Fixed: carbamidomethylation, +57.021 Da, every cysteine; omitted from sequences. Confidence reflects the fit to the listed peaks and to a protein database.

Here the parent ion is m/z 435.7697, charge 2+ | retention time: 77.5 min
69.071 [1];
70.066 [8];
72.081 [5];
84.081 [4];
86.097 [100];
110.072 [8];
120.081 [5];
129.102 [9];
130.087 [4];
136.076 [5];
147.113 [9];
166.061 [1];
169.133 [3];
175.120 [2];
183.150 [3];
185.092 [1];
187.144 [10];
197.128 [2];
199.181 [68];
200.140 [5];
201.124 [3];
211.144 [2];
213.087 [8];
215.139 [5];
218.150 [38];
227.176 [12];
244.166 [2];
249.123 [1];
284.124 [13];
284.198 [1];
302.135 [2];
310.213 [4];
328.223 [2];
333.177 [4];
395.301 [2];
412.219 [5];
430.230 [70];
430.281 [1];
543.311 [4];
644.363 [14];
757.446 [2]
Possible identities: {"LITIPDAK": "near certain, 99%"}
PTMs: none
Chemical formula: C40H71N9O12
Calculated monoisotopic mass: 869.5222 Da
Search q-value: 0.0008
Source protein: Saccharopine dehydrogenase (aass-1, U4PFH6)
Neutral mass: 869.525 Da
Ions assigned: 147.11 [y1], 218.15 [y2], 333.18 [y3], 430.23 [y4], 543.31 [y5], 644.36 [y6], 757.45 [y7], 227.18 [b2], 328.22 [b3], 129.10 [y1-H2O], 130.09 [y1-NH3], 200.14 [y2-H2O], 201.12 [y2-NH3], 412.22 [y4-H2O], 310.21 [b3-H2O], 199.18 [a2], 183.15 [int. IP-CO], 185.09 [int. PD-CO], 187.14 [int. IT-CO], 197.13 [int. IT-H2O], 211.14 [int. IP], 213.09 [int. PD], 215.14 [int. IT], 284.12 [int. PDA], 70.07 [imm. P], 84.08 [imm. K-NH3], 86.10 [imm. L/I]

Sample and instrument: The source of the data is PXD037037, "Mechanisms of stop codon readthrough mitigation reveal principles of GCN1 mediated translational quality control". Species listed for the study: Caenorhabditis elegans and Homo sapiens. Proteolysis was carried out with trypsin. Fragment spectra were generated by HCD and measured on Q Exactive HF.